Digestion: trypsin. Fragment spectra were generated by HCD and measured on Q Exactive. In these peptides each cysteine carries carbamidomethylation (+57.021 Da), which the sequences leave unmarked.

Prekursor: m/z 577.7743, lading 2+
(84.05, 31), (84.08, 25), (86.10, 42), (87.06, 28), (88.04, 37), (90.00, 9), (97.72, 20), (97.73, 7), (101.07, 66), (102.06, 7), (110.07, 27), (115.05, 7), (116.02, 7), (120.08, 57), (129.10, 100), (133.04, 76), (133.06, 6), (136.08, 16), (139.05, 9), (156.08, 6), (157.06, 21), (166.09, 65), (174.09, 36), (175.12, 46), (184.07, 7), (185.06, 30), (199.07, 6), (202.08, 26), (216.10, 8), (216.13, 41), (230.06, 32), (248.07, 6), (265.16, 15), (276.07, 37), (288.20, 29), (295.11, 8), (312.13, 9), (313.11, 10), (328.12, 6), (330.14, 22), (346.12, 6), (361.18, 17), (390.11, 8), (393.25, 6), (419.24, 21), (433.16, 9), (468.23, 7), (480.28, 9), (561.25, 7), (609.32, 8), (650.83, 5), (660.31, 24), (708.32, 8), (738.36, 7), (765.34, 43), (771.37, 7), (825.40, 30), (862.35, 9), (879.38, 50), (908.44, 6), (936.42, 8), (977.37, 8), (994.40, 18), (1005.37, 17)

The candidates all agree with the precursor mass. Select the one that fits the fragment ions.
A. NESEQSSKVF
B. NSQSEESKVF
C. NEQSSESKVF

B; NSQSEESKVF.

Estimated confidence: 99%
Labelled peaks: imm. E-H2O (84.05), imm. K-NH3 (84.08), a1 (87.06), imm. Q (101.07), imm. E (102.06), imm. F (120.08), y1 (166.09), a2 (174.09), b2-H2O (184.07), b2-NH3 (185.06), b2 (202.08), y2 (265.16), b3-H2O (312.13), b3-NH3 (313.11), internal SEE-H2O (328.12), b3 (330.14), internal SEE (346.12), y3 (393.25), internal SEES (433.16), y8-H2O²⁺ (468.23), y4 (480.28), y5 (609.32), y6 (738.36), y7 (825.40), y8-NH3 (936.42)